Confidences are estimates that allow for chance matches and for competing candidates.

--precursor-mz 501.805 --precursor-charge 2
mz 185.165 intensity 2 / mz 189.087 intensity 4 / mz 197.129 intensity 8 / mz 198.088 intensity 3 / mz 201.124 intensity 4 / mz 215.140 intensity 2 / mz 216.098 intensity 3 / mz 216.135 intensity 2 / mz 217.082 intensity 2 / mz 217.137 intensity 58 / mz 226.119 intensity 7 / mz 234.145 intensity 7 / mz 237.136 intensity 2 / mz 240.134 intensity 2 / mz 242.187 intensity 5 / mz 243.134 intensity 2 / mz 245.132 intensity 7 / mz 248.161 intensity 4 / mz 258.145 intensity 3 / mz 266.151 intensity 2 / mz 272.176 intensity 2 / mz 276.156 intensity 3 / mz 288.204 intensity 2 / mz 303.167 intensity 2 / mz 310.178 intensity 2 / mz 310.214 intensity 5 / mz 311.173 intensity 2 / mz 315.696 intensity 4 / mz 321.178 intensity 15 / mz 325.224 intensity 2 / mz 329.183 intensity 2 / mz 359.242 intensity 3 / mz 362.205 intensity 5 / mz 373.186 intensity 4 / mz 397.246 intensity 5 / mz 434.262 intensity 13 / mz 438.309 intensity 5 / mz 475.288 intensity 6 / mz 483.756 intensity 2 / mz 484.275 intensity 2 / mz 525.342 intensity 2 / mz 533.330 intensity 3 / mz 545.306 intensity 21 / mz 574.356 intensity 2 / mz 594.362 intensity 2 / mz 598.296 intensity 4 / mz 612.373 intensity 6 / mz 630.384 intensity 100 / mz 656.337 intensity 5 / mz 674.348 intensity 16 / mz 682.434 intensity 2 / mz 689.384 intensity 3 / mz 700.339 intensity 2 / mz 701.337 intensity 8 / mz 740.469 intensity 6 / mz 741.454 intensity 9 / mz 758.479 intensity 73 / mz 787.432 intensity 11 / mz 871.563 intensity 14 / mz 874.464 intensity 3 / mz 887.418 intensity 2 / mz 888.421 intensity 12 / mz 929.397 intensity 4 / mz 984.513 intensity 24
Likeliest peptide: MIKPVISSK (near certain, 99%)
PTMs: none
Theoretical neutral mass: 1001.5943 Da
Intensity explained: 65%
Protein: T-complex protein 1 subunit theta (CCT8, P47079)
Residues: 162-170
Organism: Saccharomyces cerevisiae
Residues whose order the peaks leave open: S8-K9
Ion assignments: 197.129: int PV; 201.124: int IS; 216.135: y2-18; 217.137: a2; 234.145: y2; 242.187: int IK; 245.132: b2; 303.167: y3-18; 310.214: int PVI; 315.696: y6^2+; 321.178: y3; 325.224: int KPV; 397.246: int PVIS; 434.262: y4; 438.309: int IKPV; 484.275: int PVISS; 533.330: y5; 612.373: y6-18; 630.384: y6; 682.434: b6; 740.469: y7-18; 741.454: y7-17; 758.479: y7; 871.563: y8

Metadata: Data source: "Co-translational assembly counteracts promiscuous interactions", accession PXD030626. Organism of origin: Saccharomyces cerevisiae. The peptides result from digestion with trypsin. Mass spectrometer used: Orbitrap Fusion Lumos. Fragment peaks have been charge-reduced to 1+ wherever their charge could be determined.